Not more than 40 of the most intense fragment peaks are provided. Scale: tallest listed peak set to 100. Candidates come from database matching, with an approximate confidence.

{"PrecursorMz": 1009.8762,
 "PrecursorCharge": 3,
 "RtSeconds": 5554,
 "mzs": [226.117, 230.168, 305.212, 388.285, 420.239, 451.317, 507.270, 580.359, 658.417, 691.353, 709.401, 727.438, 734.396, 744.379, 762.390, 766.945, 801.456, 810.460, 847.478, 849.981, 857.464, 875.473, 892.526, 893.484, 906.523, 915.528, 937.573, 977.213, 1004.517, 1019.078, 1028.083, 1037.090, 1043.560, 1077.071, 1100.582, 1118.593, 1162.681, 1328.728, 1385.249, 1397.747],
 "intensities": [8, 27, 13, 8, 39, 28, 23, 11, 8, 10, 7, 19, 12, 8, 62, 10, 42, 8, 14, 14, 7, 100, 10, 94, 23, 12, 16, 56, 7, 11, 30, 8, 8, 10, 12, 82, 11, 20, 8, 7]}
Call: [TMTpro]-DSPSAIPAGK[TMTpro]S[Phospho]PLPQPSEEK[TMTpro]
Conf.: 99%
Mods: a TMTpro tag on the N-terminus, a TMTpro tag on K10, phosphorylation on S11 and a TMTpro tag on K20
Formula: C112[13C]21H219N26[15N]6O44P
Mass error: -2.6 ppm
Share of listed intensity explained: 87%
Bonds covered: 14 of 19
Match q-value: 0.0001
Peak identities: 875.47 b6; 893.48 y5; 1118.59 y7; 762.39 b5; 977.21 parent-H3PO4^3; 801.46 b11-H3PO4^2; 420.24 b1; 1028.08 y14-H3PO4^2; 451.32 y1; 507.27 b2; 906.52 b13-H3PO4^2; 1328.73 y9; 849.98 b12-H3PO4^2; 847.48 a6; 305.21 whole tag; 915.53 y11-H3PO4^2; 734.40 a5; 1100.58 b9; 580.36 y2; 1019.08 b15-H3PO4^2; 691.35 b4; 1077.07 y14^2; 766.95 b10^2; 1043.56 b8; 744.38 b5-H2O; 226.12 int. PQ; 658.42 int. PAGK[TMTpro]; 1397.75 y10-H3PO4; 709.40 y3; 1004.52 y6-NH3; 857.46 b6-H2O

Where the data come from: Recorded for this sample: fraction: 7. The peptides result from digestion with trypsin. Ion dissociation was performed by HCD.